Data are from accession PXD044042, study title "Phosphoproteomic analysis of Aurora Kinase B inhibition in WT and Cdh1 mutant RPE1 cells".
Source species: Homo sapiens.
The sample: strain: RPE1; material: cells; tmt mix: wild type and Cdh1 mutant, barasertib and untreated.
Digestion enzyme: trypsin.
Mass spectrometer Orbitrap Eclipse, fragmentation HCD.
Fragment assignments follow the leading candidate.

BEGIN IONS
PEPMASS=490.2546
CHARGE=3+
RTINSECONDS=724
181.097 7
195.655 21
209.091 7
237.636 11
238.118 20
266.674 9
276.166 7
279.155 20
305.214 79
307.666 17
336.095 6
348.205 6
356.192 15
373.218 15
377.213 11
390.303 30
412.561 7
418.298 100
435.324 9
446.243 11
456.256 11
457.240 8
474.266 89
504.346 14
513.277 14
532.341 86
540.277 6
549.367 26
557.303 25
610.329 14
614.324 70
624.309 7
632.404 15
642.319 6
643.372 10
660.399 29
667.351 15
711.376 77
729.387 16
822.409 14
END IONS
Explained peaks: 418.298 (b(1)), 474.266 (y(4)), 532.341 (b(2)), 305.214 (tag ion), 711.376 (y(7)-H3PO4), 614.324 (y(6)-H3PO4), 390.303 (a(1)), 660.399 (b(3)), 557.303 (y(5)-H3PO4), 279.155 (y(5)-H3PO4++), 307.666 (y(6)-H3PO4++), 356.192 (y(7)-H3PO4++), 632.404 (a(3)), 504.346 (a(2)), 377.213 (y(3)), 456.256 (y(4)-H2O), 237.636 (y(4)++), 643.372 (b(3)-NH3), 457.240 (y(4)-NH3), 276.166 (y(2)), 336.095 (internal PGT[+79.9663])
Assignment: [+304.2071]-LNQPGT[+79.9663]PTRT
Confidence: secure, 99%
Monoisotopic mass: 1467.7407 Da | Share of listed intensity explained: 76% | Bond coverage: 6 of 9 | Protein match: Dual specificity mitogen-activated protein kinase kinase 2 (MAP2K2, P36507) | Protein positions: 389-398 | Measured neutral mass: 1467.742 Da | Termini: one end was not made by the enzyme